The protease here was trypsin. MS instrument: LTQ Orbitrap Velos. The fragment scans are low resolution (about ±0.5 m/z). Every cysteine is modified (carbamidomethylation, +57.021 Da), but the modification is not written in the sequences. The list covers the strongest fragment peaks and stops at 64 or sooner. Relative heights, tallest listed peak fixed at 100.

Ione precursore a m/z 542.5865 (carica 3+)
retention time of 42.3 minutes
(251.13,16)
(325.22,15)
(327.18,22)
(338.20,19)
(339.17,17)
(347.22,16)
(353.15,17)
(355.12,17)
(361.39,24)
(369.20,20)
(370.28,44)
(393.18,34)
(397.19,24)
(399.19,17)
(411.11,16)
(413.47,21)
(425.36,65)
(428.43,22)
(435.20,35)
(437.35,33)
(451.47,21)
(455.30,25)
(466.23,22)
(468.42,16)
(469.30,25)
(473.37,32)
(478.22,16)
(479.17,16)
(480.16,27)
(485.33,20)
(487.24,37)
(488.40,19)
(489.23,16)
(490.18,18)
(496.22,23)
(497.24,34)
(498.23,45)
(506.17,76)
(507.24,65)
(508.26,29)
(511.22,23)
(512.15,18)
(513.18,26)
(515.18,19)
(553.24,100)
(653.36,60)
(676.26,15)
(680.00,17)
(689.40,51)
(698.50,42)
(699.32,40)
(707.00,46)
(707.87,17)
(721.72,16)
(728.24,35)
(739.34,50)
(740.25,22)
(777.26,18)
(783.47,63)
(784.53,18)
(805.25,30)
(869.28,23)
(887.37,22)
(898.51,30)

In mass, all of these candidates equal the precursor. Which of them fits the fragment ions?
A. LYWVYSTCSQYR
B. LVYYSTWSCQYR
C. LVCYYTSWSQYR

Option C. b and y ions matched to peaks: 4 for A, 3 for B and 9 for C.

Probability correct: 0.99
Peak identities:
mz,ion
338.20,y2
355.12,b3-18
370.28,y5(2+)
435.20,b7-18(2+)
466.23,y3
553.24,y4
739.34,y5
740.25,y5 iso1
887.37,b7